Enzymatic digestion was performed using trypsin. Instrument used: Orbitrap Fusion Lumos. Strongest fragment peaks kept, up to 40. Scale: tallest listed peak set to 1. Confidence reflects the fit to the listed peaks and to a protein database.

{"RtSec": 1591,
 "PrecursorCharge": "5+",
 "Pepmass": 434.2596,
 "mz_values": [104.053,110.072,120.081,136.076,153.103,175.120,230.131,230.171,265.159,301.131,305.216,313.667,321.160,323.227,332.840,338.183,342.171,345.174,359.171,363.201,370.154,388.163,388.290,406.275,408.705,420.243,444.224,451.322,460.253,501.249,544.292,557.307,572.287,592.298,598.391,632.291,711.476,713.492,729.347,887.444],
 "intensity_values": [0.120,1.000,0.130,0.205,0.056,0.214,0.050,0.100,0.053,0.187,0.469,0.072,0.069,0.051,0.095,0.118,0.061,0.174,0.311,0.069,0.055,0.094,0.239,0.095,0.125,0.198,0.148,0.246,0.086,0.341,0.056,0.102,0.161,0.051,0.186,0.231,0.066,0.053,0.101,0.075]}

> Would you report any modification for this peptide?
Yes. What should be reported: a TMTpro tag on the N-terminus, carbamidomethylation on C3, a TMTpro tag on K7 and a TMTpro tag on K10.

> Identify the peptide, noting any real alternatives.
[TMTpro]-DHC[Carbamidomethyl]VAHK[TMTpro]LFK[TMTpro] - 0.99

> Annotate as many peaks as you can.
  110.072 imm(H)
  305.216 tag ion
  359.171 b3++
  451.322 y1+
  420.243 b1+
  598.391 y2+
  444.224 b5++
  120.081 imm(F)
  408.705 b4++
  557.307 b2+
  887.444 b5+
  711.476 y3+
  342.171 b6+++

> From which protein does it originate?
Cytochrome b-c1 complex subunit 6, mitochondrial (Uqcrh, P99028), residues 77 to 86.